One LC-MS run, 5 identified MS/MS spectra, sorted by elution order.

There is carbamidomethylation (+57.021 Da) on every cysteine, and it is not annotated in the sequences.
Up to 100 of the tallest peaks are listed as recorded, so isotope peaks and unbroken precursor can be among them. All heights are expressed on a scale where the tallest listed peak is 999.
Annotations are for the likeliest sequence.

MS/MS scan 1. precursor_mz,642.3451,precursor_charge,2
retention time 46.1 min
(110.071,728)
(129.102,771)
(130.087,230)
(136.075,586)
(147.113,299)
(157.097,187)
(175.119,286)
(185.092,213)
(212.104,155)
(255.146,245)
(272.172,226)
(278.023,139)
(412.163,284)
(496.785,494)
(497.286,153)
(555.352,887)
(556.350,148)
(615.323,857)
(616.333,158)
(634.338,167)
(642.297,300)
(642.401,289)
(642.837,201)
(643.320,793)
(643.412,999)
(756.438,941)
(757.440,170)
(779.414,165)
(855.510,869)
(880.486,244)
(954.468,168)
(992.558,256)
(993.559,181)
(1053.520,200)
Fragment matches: Imm-H 110.071; Imm-Y 136.075; y(1) 175.119; y(2)-NH3 255.146; y(2) 272.172; b(3)-NH3 412.163; y(9)²⁺ 496.785; y(9)²⁺+i 497.286; y(5) 555.352; y(7) 756.438; y(7)+i 757.440; y(8) 855.510; y(9) 992.558; y(9)+i 993.559
Assignment: QYHVNSLAVPR
ID confidence: 0.99
Source protein: UTP-monosaccharide-1-phosphate uridylyltransferase (A0A3Q7G5J5)

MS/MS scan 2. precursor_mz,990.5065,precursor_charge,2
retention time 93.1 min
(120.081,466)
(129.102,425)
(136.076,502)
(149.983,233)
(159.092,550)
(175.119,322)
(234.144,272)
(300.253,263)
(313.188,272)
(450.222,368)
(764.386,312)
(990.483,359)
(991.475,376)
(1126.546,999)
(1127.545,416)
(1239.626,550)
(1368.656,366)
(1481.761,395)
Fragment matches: Imm-F 120.081; y(1)-H2O 129.102; Imm-W 159.092; y(2) 234.144; internal AGAL 313.188; y(4) 450.222; y(7) 764.386; y(10) 1126.546; y(10)+i 1127.545; y(11) 1239.626; y(12) 1368.656; y(13) 1481.761
Assignment: WAGALLELSQFQSVSESK
ID confidence: 0.90
Source protein: Mitochondrial import receptor subunit TOM20 (A0A3Q7FE39)

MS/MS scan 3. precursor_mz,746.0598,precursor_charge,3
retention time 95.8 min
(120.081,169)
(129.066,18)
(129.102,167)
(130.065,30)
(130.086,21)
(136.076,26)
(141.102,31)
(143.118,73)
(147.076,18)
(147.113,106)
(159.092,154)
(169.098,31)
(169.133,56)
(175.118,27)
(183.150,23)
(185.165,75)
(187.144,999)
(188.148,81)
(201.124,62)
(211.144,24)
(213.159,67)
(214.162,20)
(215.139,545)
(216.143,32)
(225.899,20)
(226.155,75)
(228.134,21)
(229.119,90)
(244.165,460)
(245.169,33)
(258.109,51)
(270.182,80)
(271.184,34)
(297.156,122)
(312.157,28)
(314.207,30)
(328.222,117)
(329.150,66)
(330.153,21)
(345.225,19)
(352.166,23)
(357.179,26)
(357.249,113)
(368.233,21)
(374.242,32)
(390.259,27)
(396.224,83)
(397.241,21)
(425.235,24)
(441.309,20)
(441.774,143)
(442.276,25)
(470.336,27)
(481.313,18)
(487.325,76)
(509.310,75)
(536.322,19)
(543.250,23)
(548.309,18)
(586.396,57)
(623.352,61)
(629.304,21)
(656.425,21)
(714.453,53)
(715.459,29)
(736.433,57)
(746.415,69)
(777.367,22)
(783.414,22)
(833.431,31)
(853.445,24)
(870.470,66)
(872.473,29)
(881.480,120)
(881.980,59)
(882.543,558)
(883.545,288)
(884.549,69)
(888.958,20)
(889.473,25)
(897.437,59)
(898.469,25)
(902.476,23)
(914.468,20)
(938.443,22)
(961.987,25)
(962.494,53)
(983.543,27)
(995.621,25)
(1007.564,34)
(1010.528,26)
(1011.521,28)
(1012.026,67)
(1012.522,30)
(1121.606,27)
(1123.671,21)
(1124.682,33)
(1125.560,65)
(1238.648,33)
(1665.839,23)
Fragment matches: Imm-F 120.081; y(1)-H2O 129.102; y(1)-NH3 130.086; y(1) 147.113; Imm-W 159.092; internal LP-CO 183.150; internal LV-CO 185.165; a(2) 187.144; a(2)+i 188.148; internal VE-CO 201.124; internal LP 211.144; internal LV 213.159; internal LV+i 214.162; b(2) 215.139; b(2)+i 216.143; y(2)-H2O 226.155; internal VE 229.119; y(2) 244.165; y(2)+i 245.169; internal EQ 258.109; b(3) 314.207; internal GFF 352.166; internal VEQ 357.179; y(3) 357.249; b(4)-H2O 425.235; y(4) 470.336; y(5) 656.425; y(14)²⁺ 833.431; y(15)-NH3²⁺ 888.958; y(16)²⁺ 961.987; y(16)²⁺+i 962.494; y(8) 1007.564; y(17)²⁺ 1011.521; y(9) 1121.606; y(14) 1665.839
Assignment: TLVEQAETDKNGFFWILPK
ID confidence: 0.99
Source protein: TTS protein (LOC101253046, A0A3Q7F4E3)
Apparently also in the isolation window: LGSNADKINPLVPVDLVIDHSVQVDVAR (4+), giving y(1) 175.118; y(3) 345.225; b(10) 1010.528; y(10) 1125.560; y(11) 1238.648

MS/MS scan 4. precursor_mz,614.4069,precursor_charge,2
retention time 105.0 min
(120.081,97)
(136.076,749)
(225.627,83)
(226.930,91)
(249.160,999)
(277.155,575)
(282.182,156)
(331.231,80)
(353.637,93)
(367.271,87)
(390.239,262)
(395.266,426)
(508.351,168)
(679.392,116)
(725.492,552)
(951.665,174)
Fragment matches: Imm-Y 136.076; a(2) 249.160; b(2) 277.155; internal LPA 282.182; y(3) 331.231; b(3) 390.239; internal LLPA 395.266; internal PALII 508.351; y(7) 725.492; y(9) 951.665
Assignment: YILLPALIIAK
ID confidence: 0.90

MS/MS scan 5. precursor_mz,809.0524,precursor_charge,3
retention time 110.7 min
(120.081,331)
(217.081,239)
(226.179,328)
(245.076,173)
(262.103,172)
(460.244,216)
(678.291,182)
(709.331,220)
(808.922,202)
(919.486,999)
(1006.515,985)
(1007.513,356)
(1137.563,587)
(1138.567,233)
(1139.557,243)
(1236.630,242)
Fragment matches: Imm-F 120.081; a(2) 217.081; b(2) 245.076; y(7)²⁺ 460.244; y(5) 709.331; y(7) 919.486; y(8) 1006.515; y(8)+i 1007.513; y(9) 1137.563; y(9)+i 1138.567; y(10) 1236.630
Assignment: DEQYPVSLEQVMSPIMQQFR
ID confidence: 0.90
Source protein: Mitochondrial Rho GTPase (A0A3Q7EN57)

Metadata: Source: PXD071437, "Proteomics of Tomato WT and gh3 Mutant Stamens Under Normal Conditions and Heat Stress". The sample was obtained from Solanum lycopersicum. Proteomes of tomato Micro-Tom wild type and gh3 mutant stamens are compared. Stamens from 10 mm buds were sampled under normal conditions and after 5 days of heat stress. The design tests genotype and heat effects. Experimental condition: strain: Micro-Tom; material: stamens from 10 mm floral buds. The digesting enzyme was trypsin. Acquisition instrument: Q Exactive.